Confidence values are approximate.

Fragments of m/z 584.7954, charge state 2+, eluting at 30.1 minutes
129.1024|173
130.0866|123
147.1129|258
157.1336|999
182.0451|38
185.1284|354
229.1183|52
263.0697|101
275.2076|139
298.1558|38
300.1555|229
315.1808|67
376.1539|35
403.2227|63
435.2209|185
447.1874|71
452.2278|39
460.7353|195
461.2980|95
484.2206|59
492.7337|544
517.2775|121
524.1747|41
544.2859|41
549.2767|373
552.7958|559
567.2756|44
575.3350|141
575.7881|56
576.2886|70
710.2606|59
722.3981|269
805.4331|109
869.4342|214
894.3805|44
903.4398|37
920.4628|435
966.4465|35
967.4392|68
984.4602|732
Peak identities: {"147.1129": "y1 +K", "275.2076": "y2 +K", "575.3350": "y4 +NW", "722.3981": "y5 +F", "869.4342": "y6 +M[+15.9949]", "435.2209": "y6^2", "984.4602": "y7 +D", "492.7337": "y7^2", "549.2767": "y8^2 +L", "185.1284": "b2 +AL", "300.1555": "b3 +D", "447.1874": "b4 +M[+15.9949]", "894.3805": "b7 +FNW", "129.1024": "y1-18", "130.0866": "y1-17", "805.4331": "y6-64", "403.2227": "y6-64^2", "920.4628": "y7-64", "966.4465": "y7-18", "967.4392": "y7-17", "460.7353": "y7-64^2", "484.2206": "y7-17^2", "517.2775": "y8-64^2", "157.1336": "a2", "552.7958": "precursor-64^2", "575.7881": "precursor-18^2", "229.1183": "LD internal", "263.0697": "DM[+15.9949] internal", "315.1808": "WK internal", "376.1539": "LDM[+15.9949] internal", "524.1747": "DM[+15.9949]FN internal", "576.2886": "FNWK internal"}
Suggested sequence: ALDM[+15.9949]FNWKK (99%)
Formula: C54H81N13O14S
Calculated monoisotopic mass: 1167.5747 Da
Matched intensity: 95%
Bonds covered: 7 of 8
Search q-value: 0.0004
Order taken from the database: N6-W7

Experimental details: Recorded for this sample: run type: standard; material: synthetic tryptic peptide pool. Instrument: Orbitrap Fusion ETD (fragmentation by HCD). No biological sample was used; the peptides were synthesised.